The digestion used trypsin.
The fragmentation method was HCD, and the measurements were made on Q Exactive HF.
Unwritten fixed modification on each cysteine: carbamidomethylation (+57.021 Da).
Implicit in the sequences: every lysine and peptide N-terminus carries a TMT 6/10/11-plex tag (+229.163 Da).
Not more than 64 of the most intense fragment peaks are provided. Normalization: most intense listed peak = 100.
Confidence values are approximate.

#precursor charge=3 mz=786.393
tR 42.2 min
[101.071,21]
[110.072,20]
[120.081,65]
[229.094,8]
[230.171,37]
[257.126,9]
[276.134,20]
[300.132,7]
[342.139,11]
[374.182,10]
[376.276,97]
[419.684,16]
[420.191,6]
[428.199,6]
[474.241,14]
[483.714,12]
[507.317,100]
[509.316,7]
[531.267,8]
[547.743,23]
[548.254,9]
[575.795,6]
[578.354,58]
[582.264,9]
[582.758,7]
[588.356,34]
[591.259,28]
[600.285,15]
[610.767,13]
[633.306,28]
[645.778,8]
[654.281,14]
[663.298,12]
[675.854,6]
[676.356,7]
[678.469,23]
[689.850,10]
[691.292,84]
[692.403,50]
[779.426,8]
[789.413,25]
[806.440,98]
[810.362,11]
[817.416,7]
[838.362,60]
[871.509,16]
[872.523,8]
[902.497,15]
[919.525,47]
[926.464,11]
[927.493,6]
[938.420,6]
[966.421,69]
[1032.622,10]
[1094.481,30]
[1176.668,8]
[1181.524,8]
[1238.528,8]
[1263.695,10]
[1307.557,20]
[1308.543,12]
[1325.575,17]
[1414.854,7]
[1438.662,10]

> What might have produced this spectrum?
EN(deam)GCFQQSGSLLNNAMK
Reliability: near certain, 98%
Could also be: n/a

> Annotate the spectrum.
y2 507.317
y5 806.440
y1 376.276
b4 691.292
b6 966.421
Imm-F 120.081
b5 838.362
y3 578.354
y4 692.403
y6 919.525
whole tag 230.171
b7 1094.481
y5-NH3 789.413
Imm-Q 101.071
internal FQ 276.134
b10-H2O 1307.557
b10 1325.575
y6-NH3 902.497
b2 474.241
b10-NH3 1308.543
a4 663.298
a5 810.362
b11 1438.662
y10 1263.695
internal QQ 257.126
b8 1181.524
y9 1176.668
internal NN 229.094
b3 531.267
b9 1238.528
internal NNA 300.132
a6 938.420

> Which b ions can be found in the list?
b2, b3, b4, b5, b6, b7, b8, b9, b10 and b11.